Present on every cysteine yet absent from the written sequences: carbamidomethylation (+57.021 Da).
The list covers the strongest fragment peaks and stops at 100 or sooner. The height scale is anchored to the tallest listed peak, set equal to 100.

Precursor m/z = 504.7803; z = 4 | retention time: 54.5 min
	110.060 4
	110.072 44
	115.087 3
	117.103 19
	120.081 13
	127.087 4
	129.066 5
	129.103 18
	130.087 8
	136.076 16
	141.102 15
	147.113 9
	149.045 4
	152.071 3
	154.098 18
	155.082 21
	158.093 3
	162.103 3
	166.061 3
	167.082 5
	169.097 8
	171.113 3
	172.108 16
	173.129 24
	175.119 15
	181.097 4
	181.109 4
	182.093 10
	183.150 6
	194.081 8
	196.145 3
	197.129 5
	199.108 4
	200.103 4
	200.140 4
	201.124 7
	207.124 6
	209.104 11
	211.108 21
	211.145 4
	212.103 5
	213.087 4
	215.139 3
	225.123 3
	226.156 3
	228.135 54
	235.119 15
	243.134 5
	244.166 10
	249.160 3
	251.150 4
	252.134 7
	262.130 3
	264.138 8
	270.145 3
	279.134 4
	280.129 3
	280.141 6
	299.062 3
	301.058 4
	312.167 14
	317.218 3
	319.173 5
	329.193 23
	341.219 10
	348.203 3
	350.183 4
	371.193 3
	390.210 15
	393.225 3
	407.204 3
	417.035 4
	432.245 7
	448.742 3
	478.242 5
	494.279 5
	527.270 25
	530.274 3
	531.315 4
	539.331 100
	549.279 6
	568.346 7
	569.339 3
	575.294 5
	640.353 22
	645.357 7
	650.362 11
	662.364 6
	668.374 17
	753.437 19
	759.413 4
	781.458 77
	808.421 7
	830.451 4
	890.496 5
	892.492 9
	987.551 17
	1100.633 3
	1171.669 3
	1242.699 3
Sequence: QAPAPTAHAALPHLLHASGR
Posterior probability: 99%
Competing matches: none
Mods: none
Formula: C89H142N30O24
Precursor error: +5.3 ppm
Intensity explained: 28%
Bond coverage: 12 of 19
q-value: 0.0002
From protein: Fatty acid synthase (Fasn, P19096)
Position in protein: 410-429
Taxon: Mus musculus
Precursor neutral mass: 2015.092 Da
Order not shown by the fragments: Q1-A2, P3-H8, S18-G19
Fragment matches: 110.072 imm H, 158.093 y1-NH3, 172.108 a2, 175.119 y1, 182.093 b2-H2O, 200.103 b2, 252.134 internal APT-H2O, 264.138 y5²⁺, 270.145 internal APT, 280.129 b3-NH3, 280.141 internal AHA, 312.167 y6-NH3²⁺, 319.173 y3, 348.203 internal LPH, 350.183 b4-H2O, 390.210 y4, 393.225 internal HAAL, 407.204 internal PTAH, 478.242 internal PTAHA, 494.279 y9²⁺, 527.270 y5, 549.279 internal PTAHAA, 575.294 internal PAPTAH, 640.353 y6, 753.437 y7, 890.496 y8, 987.551 y9, 1100.633 y10, 1171.669 y11, 1242.699 y12

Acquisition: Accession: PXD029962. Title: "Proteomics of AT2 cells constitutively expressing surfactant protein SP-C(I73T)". The sample material stems from Mus musculus. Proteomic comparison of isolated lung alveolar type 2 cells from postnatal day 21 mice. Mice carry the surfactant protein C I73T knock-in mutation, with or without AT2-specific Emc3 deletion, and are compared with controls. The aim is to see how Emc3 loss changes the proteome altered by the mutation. Sample conditions: strain: C57BL/6J; material: isolated lung alveolar type 2 cells; genotype: Sftpc I73T knock-in with Emc3 deletion in AT2 cells (I73T/CreERT;Emc3 flox/flox). Enzyme: trypsin. Fragmentation: HCD; instrument: Q Exactive HF.